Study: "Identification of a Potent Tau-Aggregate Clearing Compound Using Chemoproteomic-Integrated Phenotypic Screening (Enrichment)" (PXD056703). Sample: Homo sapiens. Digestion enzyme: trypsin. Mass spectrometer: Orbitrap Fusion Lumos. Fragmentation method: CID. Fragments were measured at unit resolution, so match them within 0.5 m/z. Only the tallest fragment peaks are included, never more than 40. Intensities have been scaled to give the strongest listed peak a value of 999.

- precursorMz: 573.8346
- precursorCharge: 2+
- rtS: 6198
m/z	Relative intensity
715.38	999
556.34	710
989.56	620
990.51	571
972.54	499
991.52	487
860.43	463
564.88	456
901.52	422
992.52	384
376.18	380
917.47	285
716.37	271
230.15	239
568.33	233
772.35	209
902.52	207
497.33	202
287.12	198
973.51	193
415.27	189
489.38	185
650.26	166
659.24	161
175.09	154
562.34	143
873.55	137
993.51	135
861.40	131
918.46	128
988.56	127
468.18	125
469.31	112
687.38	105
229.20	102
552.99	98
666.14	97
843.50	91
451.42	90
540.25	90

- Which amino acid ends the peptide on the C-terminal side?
  R, arginine.

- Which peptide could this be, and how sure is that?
  (tmt)-GPIAFWAR - confident

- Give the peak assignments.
  b5 = 715.38, b7 = 972.54, y7 = 860.43, prec-H2O^2 = 564.88, b6 = 901.52, b5+i = 716.37, b4 = 568.33, b6+i = 902.52, b3 = 497.33, b1 = 287.12, b7+i = 973.51, y3-NH3 = 415.27, y5 = 650.26, y1 = 175.09, y7+i = 861.40, a5 = 687.38